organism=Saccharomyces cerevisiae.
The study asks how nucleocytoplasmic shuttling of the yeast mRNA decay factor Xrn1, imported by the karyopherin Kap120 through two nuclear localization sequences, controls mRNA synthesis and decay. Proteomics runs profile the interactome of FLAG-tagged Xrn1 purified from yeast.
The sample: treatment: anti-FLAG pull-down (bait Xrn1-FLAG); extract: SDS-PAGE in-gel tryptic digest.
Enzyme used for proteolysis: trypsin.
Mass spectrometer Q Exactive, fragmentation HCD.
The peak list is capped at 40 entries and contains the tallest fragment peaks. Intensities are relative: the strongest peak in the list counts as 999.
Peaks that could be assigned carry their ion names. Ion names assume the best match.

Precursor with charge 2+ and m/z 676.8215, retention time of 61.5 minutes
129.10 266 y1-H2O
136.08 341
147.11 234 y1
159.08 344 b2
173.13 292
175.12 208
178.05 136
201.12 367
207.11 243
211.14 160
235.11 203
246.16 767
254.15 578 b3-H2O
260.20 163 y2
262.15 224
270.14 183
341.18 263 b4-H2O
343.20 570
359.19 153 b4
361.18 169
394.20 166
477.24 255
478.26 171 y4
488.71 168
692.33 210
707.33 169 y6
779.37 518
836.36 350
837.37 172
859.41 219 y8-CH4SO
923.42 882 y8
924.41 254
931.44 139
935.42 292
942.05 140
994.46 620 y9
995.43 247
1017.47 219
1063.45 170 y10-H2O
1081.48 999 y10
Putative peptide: ASLSASENDM[Oxidation]ALK - confident
Mods: oxidation on M10
Molecular formula: C54H93N15O23S
Calculated mass: 1351.6289 Da
Precursor error: -0.4 ppm
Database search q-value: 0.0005
From protein: RNA-binding protein RMD9-like, mitochondrial (YBR238C, P38330)
Residues: 351-363
Residues whose order the peaks leave open: A1-S2, S6-E7, N8-D9, M10-A11